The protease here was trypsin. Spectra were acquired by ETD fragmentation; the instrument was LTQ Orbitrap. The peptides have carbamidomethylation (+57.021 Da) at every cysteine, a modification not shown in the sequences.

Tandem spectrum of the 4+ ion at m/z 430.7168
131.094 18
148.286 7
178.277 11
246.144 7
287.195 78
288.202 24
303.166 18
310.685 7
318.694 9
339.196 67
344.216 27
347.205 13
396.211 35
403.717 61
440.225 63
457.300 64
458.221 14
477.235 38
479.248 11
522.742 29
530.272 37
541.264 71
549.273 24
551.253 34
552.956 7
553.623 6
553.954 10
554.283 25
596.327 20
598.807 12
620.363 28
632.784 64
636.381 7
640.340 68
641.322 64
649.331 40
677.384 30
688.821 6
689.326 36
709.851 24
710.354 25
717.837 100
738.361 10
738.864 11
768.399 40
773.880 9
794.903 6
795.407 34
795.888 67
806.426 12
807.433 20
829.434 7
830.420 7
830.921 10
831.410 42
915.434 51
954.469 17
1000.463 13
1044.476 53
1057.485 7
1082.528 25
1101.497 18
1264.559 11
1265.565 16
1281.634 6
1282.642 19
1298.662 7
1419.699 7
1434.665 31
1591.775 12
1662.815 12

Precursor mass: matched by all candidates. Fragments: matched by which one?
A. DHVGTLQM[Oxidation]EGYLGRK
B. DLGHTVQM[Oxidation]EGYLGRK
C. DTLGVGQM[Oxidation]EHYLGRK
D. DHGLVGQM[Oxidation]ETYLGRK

DLGHTVQM[Oxidation]EGYLGRK, option B. Tally of matched c and z ions: 28 for A, 34 for B, 16 for C and 21 for D.

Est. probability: 0.99
Ion assignments: z1+ 131.094, c2+ 246.144, z2+ 287.195, z2+H+ 288.202, c3+ 303.166, z5++ 310.685, z6++ 339.196, z3+ 344.216, z7++ 403.717, c4+ 440.225, z4+ 457.300, c8++ 458.221, z8++ 477.235, c9++ 522.742, z14+++ 530.272, c10++ 551.253, z5+ 620.363, c11++ 632.784, y5+ 636.381, c6+ 640.340, z11++ 641.322, z6+ 677.384, c12++ 689.326, z12++ 709.851, z12++ isotope 710.354, c13++ 717.837, z13++ 738.361, z13++ isotope 738.864, c7+ 768.399, z14++ 794.903, c14++ 795.888, z7+ 806.426, z7+H+ 807.433, c8+ 915.434, z8+H+ 954.469, c9+ 1044.476, z9+H+ 1082.528, c10+ 1101.497, c11+ 1264.559, c11+ isotope 1265.565, z11+ 1281.634, z11+H+ 1282.642, z12+H+ 1419.699, c13+ 1434.665